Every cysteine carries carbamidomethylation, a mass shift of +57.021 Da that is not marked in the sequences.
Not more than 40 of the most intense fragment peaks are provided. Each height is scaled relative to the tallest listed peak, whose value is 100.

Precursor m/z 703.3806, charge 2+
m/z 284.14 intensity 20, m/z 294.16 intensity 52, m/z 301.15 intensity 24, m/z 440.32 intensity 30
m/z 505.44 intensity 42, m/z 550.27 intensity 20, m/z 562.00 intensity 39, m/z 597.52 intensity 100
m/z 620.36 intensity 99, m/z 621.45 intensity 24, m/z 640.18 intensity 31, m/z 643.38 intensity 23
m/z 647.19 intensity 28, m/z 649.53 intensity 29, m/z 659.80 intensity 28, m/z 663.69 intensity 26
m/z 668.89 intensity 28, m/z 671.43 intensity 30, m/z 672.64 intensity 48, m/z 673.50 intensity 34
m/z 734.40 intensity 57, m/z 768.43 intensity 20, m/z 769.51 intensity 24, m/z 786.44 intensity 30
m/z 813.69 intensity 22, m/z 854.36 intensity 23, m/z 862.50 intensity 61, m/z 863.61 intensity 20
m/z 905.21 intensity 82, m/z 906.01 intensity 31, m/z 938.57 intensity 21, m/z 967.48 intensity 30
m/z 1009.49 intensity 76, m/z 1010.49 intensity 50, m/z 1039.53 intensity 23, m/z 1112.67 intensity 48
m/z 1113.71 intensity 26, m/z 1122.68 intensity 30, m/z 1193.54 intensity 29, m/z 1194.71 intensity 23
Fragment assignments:
ion	m/z
y2 +FK	294.16
y5 +PTQ	620.36
y6 +N	734.40
y7 +Q	862.50
y8 +M[Oxidation]	1009.49
y8++	505.44
y9 +I	1122.68
y9++	562.00
y10 +A	1193.54
y10++	597.52
y11++ +V	647.19
b3 +LVA	284.14
b7	786.44
b10 +PTQ	1112.67
b7-H2O	768.43
b7-NH3	769.51
b9-NH3	967.48
y5 13C	621.45
y7 13C	863.61
y8 13C	1010.49
b10 13C	1113.71
y10 13C	1194.71
Sequence: LVAIM[Oxidation]QNPTQFK (prob. 99%)
Mods: oxidation on M5; Calculated monoisotopic mass: 1404.7435 Da; Observed mass: 1404.747 Da; Residues whose order the peaks leave open: P8-Q10, F11-K12

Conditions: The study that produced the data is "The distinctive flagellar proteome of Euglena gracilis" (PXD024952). Source organism: Euglena gracilis. Sample details: strain: Z1; medium: Hutner's medium; material: flagellar fraction. Digestion was done with trypsin. Spectra were acquired by CID fragmentation; the instrument was LTQ Orbitrap Velos. MS2 resolution: low (0.5 m/z tolerance).